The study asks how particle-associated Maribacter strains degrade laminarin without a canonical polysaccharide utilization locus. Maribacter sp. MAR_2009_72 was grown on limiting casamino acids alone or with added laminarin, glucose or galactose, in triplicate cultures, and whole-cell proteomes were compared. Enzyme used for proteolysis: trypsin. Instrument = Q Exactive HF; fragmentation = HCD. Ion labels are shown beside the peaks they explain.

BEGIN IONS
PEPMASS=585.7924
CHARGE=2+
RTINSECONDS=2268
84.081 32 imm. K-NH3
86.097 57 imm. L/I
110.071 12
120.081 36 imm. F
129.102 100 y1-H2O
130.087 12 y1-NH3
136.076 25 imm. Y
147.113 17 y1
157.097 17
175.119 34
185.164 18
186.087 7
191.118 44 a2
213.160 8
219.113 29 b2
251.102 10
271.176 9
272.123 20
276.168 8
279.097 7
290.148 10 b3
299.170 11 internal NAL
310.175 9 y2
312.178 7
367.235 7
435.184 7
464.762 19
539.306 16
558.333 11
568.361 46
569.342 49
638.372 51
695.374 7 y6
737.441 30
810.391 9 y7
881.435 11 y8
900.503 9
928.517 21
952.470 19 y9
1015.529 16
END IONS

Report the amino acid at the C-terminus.
K, lysine.

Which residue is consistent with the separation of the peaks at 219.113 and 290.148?
The distance between the peaks is 71.035, which fits the residue mass of alanine (A), 71.037.

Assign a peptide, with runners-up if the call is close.
AFAADSNALYK (prob. 0.99)